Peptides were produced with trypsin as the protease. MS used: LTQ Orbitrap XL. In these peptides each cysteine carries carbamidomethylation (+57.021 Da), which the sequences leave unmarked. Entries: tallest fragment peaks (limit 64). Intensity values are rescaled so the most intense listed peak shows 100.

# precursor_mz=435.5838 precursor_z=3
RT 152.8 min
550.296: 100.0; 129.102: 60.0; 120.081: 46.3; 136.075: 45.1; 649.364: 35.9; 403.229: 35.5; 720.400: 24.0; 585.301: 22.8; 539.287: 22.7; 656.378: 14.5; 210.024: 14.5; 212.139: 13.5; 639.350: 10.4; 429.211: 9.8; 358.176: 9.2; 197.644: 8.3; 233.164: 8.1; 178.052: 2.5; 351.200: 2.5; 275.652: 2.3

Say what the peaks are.
mz,ion
403.229,y3+
550.296,y4+
275.652,y4++
649.364,y5+
720.400,y6+
539.287,y9++
656.378,b6+
639.350,b6-NH3+
358.176,int. PPY
429.211,int. PPYA
120.081,imm(F)
136.075,imm(Y)

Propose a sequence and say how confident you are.
VKPPYAVFLRD
Match probability: 0.99

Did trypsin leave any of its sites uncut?
The number of missed sites is 1: after R10.

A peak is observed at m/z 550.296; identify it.
m/z 550.296 is labelled y4+, which refers to the last 4 residues (FLRD), charge 1+.

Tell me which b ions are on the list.
b6.